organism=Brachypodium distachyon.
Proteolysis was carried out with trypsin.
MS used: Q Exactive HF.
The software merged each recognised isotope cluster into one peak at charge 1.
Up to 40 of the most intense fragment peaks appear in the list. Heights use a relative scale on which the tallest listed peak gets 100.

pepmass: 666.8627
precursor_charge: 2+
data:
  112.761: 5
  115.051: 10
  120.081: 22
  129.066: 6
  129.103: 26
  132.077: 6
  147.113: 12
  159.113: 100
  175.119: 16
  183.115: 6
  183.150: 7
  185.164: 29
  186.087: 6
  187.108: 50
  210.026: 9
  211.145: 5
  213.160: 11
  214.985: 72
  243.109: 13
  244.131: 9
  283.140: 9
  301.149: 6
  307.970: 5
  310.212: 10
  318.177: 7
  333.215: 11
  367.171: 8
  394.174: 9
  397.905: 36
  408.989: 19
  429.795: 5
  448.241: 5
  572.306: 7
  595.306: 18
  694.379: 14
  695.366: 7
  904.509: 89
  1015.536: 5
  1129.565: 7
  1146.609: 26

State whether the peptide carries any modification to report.
None to report.

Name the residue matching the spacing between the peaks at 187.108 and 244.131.
That is a gap of 57.023, so it matches glycine (G) (residue mass 57.021).

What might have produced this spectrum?
SVGGQPIVFDSVK
Assignment confidence: firm, 99%
Other contenders: none in contention

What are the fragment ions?
internal-GG (115.05), imm F (120.08), y1-H2O (129.10), y1 (147.11), a2 (159.11), internal-PI-CO (183.15), internal-IV-CO (185.16), internal-GQ (186.09), b2 (187.11), internal-PI (211.15), internal-IV (213.16), internal-GGQ (243.11), b3 (244.13), b4-H2O (283.14), b4 (301.15), internal-PIV (310.21), y3 (333.22), y4 (448.24), internal-PIVFD (572.31), y5 (595.31), y6 (694.38), y8 (904.51), y9-NH3 (1015.54), y11 (1146.61)